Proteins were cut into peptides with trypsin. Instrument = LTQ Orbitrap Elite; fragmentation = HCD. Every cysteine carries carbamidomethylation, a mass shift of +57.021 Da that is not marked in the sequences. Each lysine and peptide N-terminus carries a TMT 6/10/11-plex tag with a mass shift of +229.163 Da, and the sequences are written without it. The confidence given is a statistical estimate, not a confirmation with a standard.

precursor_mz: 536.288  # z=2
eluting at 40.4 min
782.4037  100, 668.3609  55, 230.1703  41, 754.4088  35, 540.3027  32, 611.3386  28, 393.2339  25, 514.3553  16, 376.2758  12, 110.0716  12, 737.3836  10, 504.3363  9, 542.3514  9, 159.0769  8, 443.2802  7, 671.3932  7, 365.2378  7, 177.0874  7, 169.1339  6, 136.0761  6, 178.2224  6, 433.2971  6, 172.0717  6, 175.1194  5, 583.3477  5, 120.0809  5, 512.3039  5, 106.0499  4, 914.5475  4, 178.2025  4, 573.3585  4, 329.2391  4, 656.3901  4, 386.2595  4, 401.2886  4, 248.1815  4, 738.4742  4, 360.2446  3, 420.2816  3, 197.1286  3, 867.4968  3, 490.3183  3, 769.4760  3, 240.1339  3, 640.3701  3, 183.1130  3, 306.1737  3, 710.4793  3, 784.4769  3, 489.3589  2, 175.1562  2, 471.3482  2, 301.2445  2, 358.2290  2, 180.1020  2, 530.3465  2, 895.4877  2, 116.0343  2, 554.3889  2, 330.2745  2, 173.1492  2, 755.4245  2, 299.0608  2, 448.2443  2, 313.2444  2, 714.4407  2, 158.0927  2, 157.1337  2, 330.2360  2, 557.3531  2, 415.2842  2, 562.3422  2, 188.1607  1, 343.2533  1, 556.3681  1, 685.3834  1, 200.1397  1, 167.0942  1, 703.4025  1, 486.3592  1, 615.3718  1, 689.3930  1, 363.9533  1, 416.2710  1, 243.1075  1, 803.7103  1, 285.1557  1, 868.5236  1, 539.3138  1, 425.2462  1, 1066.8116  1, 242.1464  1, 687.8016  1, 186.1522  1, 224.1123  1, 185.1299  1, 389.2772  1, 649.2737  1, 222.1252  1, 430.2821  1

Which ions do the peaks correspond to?
106.05: y1 | 120.08: imm(F) | 136.08: imm(Y) | 157.13: int. LA-CO | 159.08: y2-H2O | 172.07: int. GN | 177.09: y2 | 185.13: int. LA | 230.17: whole tag | 243.11: int. AGN | 285.16: int. GNL | 365.24: a1 | 393.23: b1 | 512.30: a2 | 540.30: b2 | 583.35: a3 | 611.34: b3 | 640.37: a4 | 668.36: b4 | 754.41: a5 | 782.40: b5 | 867.50: a6 | 895.49: b6

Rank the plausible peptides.
YFAGNLAS [99%]

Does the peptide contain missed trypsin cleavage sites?
No missed cleavages.

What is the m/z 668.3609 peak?
The peak at m/z 668.3609 is the ion b4, which here means the first 4 residues (YFAG), charge 1+.